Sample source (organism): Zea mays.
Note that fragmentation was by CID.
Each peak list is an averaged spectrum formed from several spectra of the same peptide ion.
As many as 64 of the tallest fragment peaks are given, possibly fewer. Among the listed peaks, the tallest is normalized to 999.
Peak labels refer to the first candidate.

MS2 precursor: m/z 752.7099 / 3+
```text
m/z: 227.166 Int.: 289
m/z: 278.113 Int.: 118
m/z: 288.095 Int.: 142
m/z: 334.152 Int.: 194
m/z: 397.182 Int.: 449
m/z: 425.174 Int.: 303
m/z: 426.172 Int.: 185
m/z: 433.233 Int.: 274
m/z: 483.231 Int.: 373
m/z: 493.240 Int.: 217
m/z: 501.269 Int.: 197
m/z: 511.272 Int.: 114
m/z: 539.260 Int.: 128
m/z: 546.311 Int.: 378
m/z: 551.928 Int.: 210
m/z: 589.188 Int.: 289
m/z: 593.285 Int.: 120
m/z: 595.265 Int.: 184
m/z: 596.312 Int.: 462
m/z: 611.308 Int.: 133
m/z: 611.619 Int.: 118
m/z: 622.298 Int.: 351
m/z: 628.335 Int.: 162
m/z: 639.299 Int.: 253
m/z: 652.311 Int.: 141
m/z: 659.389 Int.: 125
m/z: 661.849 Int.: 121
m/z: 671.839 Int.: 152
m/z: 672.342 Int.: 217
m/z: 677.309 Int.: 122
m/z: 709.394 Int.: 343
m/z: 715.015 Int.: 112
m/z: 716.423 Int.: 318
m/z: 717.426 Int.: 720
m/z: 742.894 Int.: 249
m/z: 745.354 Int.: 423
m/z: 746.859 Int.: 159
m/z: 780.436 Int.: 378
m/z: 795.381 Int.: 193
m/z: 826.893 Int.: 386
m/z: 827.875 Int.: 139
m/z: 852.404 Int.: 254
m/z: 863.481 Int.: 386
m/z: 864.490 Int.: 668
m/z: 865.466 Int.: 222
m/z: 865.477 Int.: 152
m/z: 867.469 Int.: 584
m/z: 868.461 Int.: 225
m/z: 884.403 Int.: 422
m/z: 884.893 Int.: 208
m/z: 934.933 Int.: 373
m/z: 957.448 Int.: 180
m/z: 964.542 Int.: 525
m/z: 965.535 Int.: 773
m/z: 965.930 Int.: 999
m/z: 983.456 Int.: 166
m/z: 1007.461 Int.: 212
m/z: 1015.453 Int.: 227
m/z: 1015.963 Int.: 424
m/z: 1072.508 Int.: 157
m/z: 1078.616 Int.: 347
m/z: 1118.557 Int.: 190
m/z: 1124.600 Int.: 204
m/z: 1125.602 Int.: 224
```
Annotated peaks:
y4	483.231
y5	596.312
y6	709.394
y7	780.436
y8	867.469
y11	1124.600
y12(2+)	628.335
y13(2+)	671.839
y14(2+)	745.354
y15(2+)	826.893
y16(2+)	884.403
y17(2+)	965.930
y18(2+)	1015.453
y18(3+)	677.309
y19(3+)	715.015
b2	227.166
y16-CH4SO(2+)	852.404
y17-NH3(2+)	957.448
b8-H2O	983.456
internal YDYM(+15.99)	589.188
y13(2+) 13C	672.342
y8 13C	868.461
y16(2+) 13C	884.893
y18(2+) 13C	1015.963
y11 13C	1125.602
Proposed peptide: LLVYDYM(+15.99)SMGSLSALLHGNR, probability 0.95 / LLVYDYMSM(+15.99)GSLSALLHGNR, probability 0.05
Chemical formula: C99H158N26O30S2 | Calculated monoisotopic mass: 2255.1079 Da | Residues the ladder does not order: G10-L12, H17-R20